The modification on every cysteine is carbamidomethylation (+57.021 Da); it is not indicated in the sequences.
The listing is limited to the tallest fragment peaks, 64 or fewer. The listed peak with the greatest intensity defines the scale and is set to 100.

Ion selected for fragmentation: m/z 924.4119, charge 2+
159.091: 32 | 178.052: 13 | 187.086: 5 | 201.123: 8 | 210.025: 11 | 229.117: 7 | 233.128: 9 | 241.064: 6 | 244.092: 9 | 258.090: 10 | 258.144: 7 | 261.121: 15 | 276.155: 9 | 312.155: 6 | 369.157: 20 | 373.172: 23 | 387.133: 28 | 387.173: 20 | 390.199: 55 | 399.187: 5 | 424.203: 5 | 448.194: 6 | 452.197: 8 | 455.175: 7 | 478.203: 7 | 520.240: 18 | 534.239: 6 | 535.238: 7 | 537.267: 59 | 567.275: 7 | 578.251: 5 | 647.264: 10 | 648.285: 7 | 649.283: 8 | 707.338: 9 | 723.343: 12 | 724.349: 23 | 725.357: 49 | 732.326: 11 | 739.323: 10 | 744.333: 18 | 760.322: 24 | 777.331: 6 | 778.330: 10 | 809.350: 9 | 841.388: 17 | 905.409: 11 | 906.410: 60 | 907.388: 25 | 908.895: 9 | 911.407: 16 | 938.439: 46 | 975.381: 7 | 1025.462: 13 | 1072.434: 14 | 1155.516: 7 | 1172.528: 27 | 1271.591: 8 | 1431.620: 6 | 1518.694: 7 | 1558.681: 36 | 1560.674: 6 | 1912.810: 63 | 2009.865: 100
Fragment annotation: 725.357: y7, 911.407: y9 +GE, 1025.462: y10 +N, 1172.528: y11 +F, 1271.591: y12 +V, 1431.620: y13 +C, 229.117: b2 +DL, 707.338: y7-18, 1155.516: y11-17, 578.251: y11-17^2+, 312.155: b3-18, 399.187: b4-18, 201.123: a2
Hits:
1. DLTSCVFNGEPGAHDTK 99%
Modified residues: only the fixed ones; Chemical formula: C77H118N22O29S; Calculated mass: 1846.8156 Da; Explained intensity: 15%; Backbone bonds with an ion: 7 of 16; Protein: Histone-lysine N-methyltransferase NSD2 (Nsd2, Q8BVE8); Protein positions: 81-97; Taxon: Mus musculus; Residues whose order the peaks leave open: D1-L2, T3-S4, G9-E10, P11-K17

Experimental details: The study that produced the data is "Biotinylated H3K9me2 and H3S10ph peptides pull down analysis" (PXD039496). Taxonomy: Mus musculus. Recorded for this sample: strain: EGFP-SSC cell line; material: spermatogonial stem cell lysate; treatment: H3S10ph peptide bait; time: 48 h differentiation co-culture; extract: biotin-streptavidin peptide pull-down, on-bead digest. Digestion: trypsin. Acquired on Orbitrap Fusion Lumos. Multiply charged fragments may be listed at their singly charged m/z, since the data were charge-deconvoluted.